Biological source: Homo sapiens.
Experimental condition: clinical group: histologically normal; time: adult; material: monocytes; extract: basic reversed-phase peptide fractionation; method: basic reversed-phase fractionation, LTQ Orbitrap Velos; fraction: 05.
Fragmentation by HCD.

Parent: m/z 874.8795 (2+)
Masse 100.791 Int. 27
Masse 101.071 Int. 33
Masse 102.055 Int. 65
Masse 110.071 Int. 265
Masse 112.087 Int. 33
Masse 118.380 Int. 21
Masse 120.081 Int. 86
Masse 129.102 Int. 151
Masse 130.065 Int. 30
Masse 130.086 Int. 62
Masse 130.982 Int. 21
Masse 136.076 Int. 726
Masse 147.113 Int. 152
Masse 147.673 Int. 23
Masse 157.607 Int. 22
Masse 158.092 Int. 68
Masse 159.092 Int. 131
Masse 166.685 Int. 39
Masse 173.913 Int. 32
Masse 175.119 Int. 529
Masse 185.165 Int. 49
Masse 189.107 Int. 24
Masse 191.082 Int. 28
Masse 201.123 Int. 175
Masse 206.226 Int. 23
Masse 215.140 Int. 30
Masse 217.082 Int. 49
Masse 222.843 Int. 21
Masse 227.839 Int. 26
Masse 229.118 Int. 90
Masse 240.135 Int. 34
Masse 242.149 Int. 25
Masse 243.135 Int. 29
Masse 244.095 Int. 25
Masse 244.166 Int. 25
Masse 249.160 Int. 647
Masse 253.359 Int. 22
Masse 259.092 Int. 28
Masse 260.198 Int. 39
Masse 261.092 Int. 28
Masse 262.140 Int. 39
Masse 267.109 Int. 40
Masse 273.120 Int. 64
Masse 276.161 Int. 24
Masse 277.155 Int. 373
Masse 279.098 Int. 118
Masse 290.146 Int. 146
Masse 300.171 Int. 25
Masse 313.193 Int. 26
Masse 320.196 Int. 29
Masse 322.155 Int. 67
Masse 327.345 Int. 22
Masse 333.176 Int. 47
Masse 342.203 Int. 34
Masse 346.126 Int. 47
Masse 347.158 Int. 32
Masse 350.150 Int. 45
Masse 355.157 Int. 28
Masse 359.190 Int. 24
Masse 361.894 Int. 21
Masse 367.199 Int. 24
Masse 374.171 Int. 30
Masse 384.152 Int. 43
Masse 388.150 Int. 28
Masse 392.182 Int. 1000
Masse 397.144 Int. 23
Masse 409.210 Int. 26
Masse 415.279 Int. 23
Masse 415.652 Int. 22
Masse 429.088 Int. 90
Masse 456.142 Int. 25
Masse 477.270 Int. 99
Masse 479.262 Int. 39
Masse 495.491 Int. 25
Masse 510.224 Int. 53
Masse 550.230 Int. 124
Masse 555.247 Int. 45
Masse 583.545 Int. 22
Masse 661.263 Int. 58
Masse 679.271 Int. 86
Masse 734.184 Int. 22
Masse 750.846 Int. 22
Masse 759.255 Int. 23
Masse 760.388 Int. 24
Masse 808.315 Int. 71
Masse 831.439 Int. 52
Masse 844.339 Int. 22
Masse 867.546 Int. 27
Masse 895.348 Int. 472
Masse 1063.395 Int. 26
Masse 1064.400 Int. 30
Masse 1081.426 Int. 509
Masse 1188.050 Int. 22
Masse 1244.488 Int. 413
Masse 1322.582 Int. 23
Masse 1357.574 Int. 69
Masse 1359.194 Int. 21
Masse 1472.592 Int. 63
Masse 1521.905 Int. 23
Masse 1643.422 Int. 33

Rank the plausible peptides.
- LYDIYWSEEMEDR (confident)

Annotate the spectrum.
imm(E) 102.055 | imm(R-NH3) 112.087 | imm(Y) 136.076 | y1-NH3 158.092 | imm(W) 159.092 | y1 175.119 | internal DI-CO 201.123 | internal SE 217.082 | internal DI 229.118 | a2 249.160 | internal EE 259.092 | internal EM 261.092 | y2-NH3 273.120 | b2 277.155 | internal YD 279.098 | y2 290.146 | internal YW-CO 322.155 | internal SEE 346.126 | internal YW 350.150 | b3-H2O 374.171 | b3 392.182 | y4 550.230 | internal YDIY 555.247 | y5-H2O 661.263 | y5 679.271 | y6 808.315 | y7 895.348 | y8-NH3 1064.400 | y8 1081.426 | y9 1244.488 | y10 1357.574 | y11 1472.592

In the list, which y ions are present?
y1, y2, y4, y5, y6, y7, y8, y9, y10 and y11.

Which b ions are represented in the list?
b2 and b3.

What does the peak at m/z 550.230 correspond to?
m/z: 550.230 | Ion: y4 | Description: the last 4 residues (MEDR), charge 1+